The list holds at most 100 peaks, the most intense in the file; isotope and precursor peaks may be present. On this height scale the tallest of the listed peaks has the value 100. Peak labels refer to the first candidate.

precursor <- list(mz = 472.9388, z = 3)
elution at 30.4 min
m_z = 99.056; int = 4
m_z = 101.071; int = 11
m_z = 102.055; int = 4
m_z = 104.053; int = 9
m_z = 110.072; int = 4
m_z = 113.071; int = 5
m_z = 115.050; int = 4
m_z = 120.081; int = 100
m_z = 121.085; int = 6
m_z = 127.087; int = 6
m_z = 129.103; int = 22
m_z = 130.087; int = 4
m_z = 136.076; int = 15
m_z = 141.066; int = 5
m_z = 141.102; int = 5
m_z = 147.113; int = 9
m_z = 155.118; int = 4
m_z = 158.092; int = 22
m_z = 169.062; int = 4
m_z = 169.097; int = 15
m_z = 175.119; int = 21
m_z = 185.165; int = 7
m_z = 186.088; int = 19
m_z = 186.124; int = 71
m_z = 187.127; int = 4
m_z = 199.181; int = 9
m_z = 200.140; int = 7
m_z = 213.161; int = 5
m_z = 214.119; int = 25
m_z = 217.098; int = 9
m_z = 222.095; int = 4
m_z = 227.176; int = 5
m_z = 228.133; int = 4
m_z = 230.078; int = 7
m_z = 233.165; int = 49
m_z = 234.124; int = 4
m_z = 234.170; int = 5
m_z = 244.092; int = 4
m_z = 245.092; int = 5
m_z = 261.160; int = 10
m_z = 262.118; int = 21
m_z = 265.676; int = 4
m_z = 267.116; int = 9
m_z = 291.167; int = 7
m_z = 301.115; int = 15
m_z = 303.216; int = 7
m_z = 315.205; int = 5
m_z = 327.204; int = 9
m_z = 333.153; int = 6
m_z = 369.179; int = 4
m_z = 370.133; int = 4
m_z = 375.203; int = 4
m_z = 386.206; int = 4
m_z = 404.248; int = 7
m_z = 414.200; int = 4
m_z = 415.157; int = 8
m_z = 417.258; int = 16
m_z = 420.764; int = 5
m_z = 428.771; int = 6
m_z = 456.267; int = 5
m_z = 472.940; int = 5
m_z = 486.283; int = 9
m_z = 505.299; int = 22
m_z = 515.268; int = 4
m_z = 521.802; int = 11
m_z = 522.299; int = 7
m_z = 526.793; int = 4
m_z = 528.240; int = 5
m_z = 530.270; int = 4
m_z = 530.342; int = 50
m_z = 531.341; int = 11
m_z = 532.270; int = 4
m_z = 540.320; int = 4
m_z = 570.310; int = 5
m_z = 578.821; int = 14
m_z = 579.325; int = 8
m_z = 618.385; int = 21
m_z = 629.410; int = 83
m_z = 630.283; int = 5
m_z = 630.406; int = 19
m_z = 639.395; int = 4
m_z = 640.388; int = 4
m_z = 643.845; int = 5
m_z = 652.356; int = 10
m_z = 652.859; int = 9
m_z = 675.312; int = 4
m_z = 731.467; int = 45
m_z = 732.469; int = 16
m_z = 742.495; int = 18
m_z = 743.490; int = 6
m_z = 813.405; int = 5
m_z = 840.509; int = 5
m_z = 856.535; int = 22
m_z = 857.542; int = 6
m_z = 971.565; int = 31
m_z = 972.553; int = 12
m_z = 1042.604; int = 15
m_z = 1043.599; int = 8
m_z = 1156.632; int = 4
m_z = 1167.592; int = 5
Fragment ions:
175.119  y1 +R
303.216  y2 +K
417.258  y3 +N
530.342  y4 +L
265.676  y4++
629.410  y5 +V
315.205  y5++
742.495  y6 +I
856.535  y7 +N
428.771  y7++
971.565  y8 +D
486.283  y8++
1042.604  y9 +A
521.802  y9++
1156.632  y10 +N
578.821  y10++
652.356  y11++ +F
261.160  b2 +IF
375.203  b3 +N
675.312  b6 +ADN
158.092  y1-NH3
570.310  y10-NH3++
643.845  y11-NH3++
233.165  a2
472.940  precursor+++
185.165  IV-CO internal
186.088  NA internal
200.140  NI-CO internal
213.161  IV internal
228.133  NI internal
230.078  DN internal
234.124  FN-CO internal
262.118  FN internal
301.115  NAD internal
327.204  NIV internal
333.153  FNA internal
414.200  ADNI internal
415.157  NADN internal
120.081  Imm-F
121.085  Imm-F isotope
234.170  a2 isotope
522.299  y9++ isotope
531.341  y4 isotope
579.325  y10++ isotope
652.859  y11++ isotope
857.542  y7 isotope
1043.599  y9 isotope
Rank 1: IFNADNIVLNKR (firm, 99%)
Monoisotopic mass: 1415.7885 Da; Mass error: +4.3 ppm; Share of listed intensity explained: 58%; Bonds covered: 11 of 11; Protein's organism: Anaerostipes caccae; Neutral mass: 1415.795 Da; Stretches of unproven order: none

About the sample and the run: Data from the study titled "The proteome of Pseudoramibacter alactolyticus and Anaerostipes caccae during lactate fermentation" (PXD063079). Organisms in this study: Anaerostipes caccae and Pseudoramibacter alactolyticus. The sample: material: cells; time: mid-exponential phase. Enzyme used for proteolysis: trypsin. The spectra come from Q Exactive, and fragmentation was by HCD.